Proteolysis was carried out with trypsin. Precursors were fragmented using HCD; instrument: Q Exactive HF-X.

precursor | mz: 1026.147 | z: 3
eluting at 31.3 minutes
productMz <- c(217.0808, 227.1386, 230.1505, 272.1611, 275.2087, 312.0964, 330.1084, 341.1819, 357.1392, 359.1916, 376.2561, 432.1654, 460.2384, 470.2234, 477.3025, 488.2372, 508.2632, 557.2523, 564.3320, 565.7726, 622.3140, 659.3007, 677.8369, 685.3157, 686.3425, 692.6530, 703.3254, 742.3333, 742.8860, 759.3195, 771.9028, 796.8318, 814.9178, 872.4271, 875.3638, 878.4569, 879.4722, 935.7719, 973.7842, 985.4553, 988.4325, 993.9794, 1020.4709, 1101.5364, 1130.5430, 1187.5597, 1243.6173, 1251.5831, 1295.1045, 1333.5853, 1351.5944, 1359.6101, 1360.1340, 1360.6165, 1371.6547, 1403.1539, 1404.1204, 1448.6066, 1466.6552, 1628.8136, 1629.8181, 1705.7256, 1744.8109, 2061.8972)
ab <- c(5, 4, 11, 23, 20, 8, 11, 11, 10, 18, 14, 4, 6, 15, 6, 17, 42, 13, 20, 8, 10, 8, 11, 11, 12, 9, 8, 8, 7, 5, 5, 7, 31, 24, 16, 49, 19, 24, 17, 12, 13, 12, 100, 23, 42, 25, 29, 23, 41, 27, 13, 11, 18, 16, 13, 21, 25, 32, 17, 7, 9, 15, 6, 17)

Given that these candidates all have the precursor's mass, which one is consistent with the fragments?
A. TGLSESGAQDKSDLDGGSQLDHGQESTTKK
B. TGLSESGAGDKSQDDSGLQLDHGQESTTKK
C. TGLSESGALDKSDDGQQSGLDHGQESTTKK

(B)
Number of matched b and y ions: 22 for A, 32 for B and 20 for C.

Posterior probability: 0.99
Ion assignments: 1020.47 -> prec-NH3(3+), 878.46 -> y8, 508.26 -> y9(2+), 1130.54 -> y10, 1295.10 -> y25(2+), 1448.61 -> b15, 814.92 -> y15(2+), 1243.62 -> y11, 1333.59 -> b14, 1187.56 -> y22(2+), 872.43 -> y16(2+), 1251.58 -> y24(2+), 272.16 -> b3, 1101.54 -> y20(2+), 1403.15 -> y27(2+), 275.21 -> y2, 564.33 -> y5, 359.19 -> b4, 2061.90 -> b21, 488.24 -> b5, 875.36 -> b10, 470.22 -> b5-H2O, 1705.73 -> b18, 376.26 -> y3, 557.25 -> b6-H2O, 985.46 -> b11-H2O, 993.98 -> y18(2+), 686.34 -> y12(2+), 685.32 -> b8-H2O, 1359.61 -> y26(2+), 230.15 -> y4-H2O(2+), 677.84 -> y12-NH3(2+), 341.18 -> b4-H2O, 622.31 -> y11(2+), 1629.82 -> y15 13C, 703.33 -> b8, 565.77 -> y10(2+), 742.33 -> b9-H2O, 742.89 -> y13(2+), 796.83 -> b17(2+), 1628.81 -> y15, 460.24 -> a5, 477.30 -> y4, 759.32 -> b16-H2O(2+), 217.08 -> SE internal